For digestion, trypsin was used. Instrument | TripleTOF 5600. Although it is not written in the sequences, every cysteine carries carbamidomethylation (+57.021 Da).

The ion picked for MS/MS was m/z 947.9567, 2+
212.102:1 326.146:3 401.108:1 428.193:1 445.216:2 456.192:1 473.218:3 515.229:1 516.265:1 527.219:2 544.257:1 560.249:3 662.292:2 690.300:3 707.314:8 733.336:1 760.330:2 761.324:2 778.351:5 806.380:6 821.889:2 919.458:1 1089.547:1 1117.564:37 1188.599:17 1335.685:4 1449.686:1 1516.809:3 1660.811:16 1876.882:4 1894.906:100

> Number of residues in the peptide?
It contains 17 residues.

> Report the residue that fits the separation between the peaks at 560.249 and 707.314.
The spacing comes out at 147.065. That corresponds to phenylalanine (F), residue mass 147.068.

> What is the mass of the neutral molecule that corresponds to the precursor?
That works out to 1893.899 Da: (m/z − 1.00728) × 2.

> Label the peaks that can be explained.
806.380 is y7, 919.458 is y8 +I, 1117.564 is y10 +PT, 1335.685 is y12 +FA, 1449.686 is y13 +N, 1660.811 is y15 +PN, 560.249 is b5, 707.314 is b6 +F, 778.351 is b7 +A, 1089.547 is b10 +PTI, 1188.599 is b11 +V, 821.889 is y15-H2O^2+, 428.193 is b4-H2O, 690.300 is b6-NH3, 760.330 is b7-H2O, 761.324 is b7-NH3, 1894.906 is precursor, 212.102 is internal PN, 326.146 is internal PNN, 473.218 is internal PNNF

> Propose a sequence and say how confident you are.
{"FSPNNFAPTIVSGSWDR": "very strong"}

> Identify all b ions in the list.
b5, b6, b7, b10 and b11.

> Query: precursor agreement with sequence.
We calculate m/z 947.9578, so the error is -1.1 ppm.

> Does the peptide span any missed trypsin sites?
It has none.

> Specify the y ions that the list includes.
y7, y8, y10, y12, y13 and y15.